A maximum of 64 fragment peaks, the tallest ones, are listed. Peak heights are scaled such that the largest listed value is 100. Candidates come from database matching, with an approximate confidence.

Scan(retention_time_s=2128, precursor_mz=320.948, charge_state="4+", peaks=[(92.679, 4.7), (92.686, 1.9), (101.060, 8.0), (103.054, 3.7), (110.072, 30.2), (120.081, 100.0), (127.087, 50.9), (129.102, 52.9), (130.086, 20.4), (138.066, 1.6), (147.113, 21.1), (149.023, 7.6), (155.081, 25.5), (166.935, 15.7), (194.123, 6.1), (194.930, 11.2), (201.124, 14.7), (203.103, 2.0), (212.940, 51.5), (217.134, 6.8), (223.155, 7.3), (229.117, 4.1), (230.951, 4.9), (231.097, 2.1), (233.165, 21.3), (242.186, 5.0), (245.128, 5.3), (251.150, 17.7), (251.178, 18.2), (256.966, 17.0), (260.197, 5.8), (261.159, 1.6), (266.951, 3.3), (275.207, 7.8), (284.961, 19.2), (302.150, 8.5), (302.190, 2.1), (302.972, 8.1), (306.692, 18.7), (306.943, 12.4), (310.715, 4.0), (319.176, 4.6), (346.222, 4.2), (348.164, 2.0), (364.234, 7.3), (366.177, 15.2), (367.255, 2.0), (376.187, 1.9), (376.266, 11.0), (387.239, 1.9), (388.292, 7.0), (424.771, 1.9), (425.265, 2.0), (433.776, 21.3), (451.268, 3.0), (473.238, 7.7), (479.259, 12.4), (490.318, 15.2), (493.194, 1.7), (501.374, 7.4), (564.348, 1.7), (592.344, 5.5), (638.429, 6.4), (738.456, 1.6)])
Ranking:
  GPFIDLHLLKK (0.99)
Elemental formula: C62H101N15O14
Calculated monoisotopic mass: 1279.7652 Da
Intensity explained: 73%
Backbone bonds with an ion: 10 of 10
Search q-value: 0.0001
Observed mass: 1279.763 Da
Order not fixed by the main ion series: none
Explained peaks: {"147.113": "y1+ +K", "275.207": "y2+ +K", "388.292": "y3+ +L", "501.374": "y4+ +L", "638.429": "y5+ +H", "376.266": "y6++ +L", "251.178": "y6+++", "433.776": "y7++ +D", "490.318": "y8++ +I", "306.692": "y10++++ +PF", "155.081": "b2+ +GP", "302.150": "b3+ +F", "129.102": "y1-H2O+", "130.086": "y1-NH3+", "424.771": "y7-H2O++", "425.265": "y7-NH3++", "127.087": "a2+", "201.124": "internal ID-CO", "217.134": "internal PF-CO", "223.155": "internal LH-CO", "229.117": "internal ID", "233.165": "internal FI-CO", "242.186": "internal LK", "245.128": "internal PF", "251.150": "internal LH", "261.159": "internal FI", "364.234": "internal LHL", "366.177": "internal DLH", "376.187": "internal FID", "473.238": "internal PFID", "479.259": "internal IDLH", "110.072": "imm(H)", "120.081": "imm(F)", "306.943": "y10++++ isotope"}

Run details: Sample details: method: data-dependent acquisition. The enzyme used for digestion was trypsin. Peptide fragmentation: HCD.